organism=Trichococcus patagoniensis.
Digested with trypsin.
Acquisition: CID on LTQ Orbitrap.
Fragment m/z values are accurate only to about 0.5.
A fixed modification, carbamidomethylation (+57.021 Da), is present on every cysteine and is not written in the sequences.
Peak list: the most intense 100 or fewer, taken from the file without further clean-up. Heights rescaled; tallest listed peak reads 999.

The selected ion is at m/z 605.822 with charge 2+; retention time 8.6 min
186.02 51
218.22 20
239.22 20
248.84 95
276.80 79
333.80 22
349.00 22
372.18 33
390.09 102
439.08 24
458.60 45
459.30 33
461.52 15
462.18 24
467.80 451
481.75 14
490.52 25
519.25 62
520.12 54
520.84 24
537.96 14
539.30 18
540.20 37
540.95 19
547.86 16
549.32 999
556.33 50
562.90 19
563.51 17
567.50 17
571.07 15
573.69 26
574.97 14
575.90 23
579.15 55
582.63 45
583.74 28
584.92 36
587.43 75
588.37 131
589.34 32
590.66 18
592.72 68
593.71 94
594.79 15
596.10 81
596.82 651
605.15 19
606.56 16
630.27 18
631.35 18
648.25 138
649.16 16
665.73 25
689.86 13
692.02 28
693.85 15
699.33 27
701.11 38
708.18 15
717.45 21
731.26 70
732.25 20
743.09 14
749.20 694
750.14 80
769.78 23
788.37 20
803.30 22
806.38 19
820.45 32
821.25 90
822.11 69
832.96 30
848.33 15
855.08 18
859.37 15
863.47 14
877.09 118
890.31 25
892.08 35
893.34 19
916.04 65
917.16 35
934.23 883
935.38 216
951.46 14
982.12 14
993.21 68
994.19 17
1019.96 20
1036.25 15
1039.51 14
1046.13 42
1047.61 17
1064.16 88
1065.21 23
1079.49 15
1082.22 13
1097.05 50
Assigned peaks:
248.84 → a2
390.09 → y4
439.08 → y8^2+
462.18 → b4
467.80 → y9^2+
549.32 → y10^2+
596.82 → p-18^2+
648.25 → y6
649.16 → y6 isotope
731.26 → y7-18
732.25 → y7-18 isotope
749.20 → y7
750.14 → y7 isotope
803.30 → b7-18
821.25 → b7
877.09 → y8
934.23 → y9
935.38 → y9 isotope
993.21 → b9
994.19 → b9 isotope
1064.16 → b10
1065.21 → b10 isotope
Best hit: IYGKTEEATAK
Certainty: very strong
Modified residues: none
Chemical formula: C53H87N13O19
Calculated monoisotopic mass: 1209.6241 Da
Neutral mass: 1209.629 Da